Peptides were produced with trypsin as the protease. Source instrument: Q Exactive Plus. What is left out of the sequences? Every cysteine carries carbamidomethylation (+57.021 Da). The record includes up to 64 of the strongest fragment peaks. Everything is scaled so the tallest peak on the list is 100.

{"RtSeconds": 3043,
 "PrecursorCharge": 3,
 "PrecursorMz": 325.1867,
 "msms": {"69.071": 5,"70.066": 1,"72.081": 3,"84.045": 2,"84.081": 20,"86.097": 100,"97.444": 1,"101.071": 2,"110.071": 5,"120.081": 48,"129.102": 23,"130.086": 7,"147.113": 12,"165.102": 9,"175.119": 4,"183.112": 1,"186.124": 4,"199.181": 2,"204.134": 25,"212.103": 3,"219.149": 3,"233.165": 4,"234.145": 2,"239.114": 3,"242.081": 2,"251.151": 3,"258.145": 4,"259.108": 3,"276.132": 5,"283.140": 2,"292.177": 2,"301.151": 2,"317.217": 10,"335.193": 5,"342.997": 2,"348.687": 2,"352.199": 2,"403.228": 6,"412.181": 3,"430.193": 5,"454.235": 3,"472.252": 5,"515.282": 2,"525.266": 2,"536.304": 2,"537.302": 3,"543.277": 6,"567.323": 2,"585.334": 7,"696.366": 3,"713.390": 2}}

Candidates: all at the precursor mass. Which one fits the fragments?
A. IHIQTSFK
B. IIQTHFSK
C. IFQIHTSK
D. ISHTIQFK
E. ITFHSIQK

Option C.

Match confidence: 0.99
Peak annotations:
y1 +K 147.113
y2 +S 234.145
y3 +T 335.193
y4 +H 472.252
y5 +I 585.334
y6 +Q 713.390
y1-H2O 129.102
y1-NH3 130.086
y4-H2O 454.235
y5-H2O 567.323
y6-NH3 696.366
y6-NH3++ 348.687
a2 233.165
int. HT 239.114
int. IH 251.151
int. FQ 276.132
int. IHT 352.199
Q-NH3 immonium 84.045
K-NH3 immonium 84.081
L/I immonium 86.097
Q immonium 101.071
H immonium 110.071
F immonium 120.081